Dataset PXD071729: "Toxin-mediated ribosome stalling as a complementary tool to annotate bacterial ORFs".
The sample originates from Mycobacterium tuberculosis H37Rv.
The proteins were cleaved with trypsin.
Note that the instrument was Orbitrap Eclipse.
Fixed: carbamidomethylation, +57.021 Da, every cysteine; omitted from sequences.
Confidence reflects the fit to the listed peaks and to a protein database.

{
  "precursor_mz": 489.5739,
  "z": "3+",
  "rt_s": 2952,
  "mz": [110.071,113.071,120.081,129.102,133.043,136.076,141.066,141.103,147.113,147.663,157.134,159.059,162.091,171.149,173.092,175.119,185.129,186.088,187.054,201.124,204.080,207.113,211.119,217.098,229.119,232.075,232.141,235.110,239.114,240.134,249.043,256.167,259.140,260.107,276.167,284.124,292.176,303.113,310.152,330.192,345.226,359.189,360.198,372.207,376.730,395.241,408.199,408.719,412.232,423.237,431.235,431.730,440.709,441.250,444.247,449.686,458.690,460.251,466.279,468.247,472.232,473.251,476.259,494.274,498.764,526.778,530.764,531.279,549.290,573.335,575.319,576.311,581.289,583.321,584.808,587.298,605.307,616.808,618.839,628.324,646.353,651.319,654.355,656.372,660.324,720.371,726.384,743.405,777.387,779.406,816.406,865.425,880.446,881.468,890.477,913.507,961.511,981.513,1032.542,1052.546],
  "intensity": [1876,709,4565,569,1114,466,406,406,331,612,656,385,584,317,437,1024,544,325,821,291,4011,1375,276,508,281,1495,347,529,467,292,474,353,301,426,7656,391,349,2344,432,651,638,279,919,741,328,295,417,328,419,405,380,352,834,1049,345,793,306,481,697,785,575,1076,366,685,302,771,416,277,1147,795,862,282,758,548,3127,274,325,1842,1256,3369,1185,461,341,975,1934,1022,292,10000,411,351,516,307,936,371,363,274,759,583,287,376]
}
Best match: FSATDEALRPM(ox)GR 0.99
Molecular formula: C61H99N19O21S | Theoretical neutral mass: 1465.6984 Da | Precursor error: +1.0 ppm | Explained intensity: 27% | Bond coverage: 7 of 12 | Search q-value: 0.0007 | Protein match: DNA gyrase subunit A (gyrA, P9WG47) | Position in protein: 683-695 | Precursor neutral mass: 1465.700 Da
Peaks accounted for: 120.081: Imm-F, 175.119: y1, 207.113: a2, 217.098: b2-H2O, 232.141: y2, 235.110: b2, 412.232: y4-CH4SO, 441.250: y8-CH4SO(2+), 473.251: y8(2+), 498.764: y9-CH4SO(2+), 530.764: y9(2+), 549.290: y10-CH4SO(2+), 581.289: y10(2+), 584.808: y11-CH4SO(2+), 616.808: y11(2+), 628.324: y12-CH4SO(2+), 651.319: y12-H2O(2+), 660.324: y12(2+)
Probable second peptide in the scan: CAALATHPAALDTR/3 at m/z 489.92, with 232.075: b2, 276.167: y2, 303.113: b3, 575.319: y5, 646.353: y6, 743.405: y7, 981.513: y9, 1052.546: y10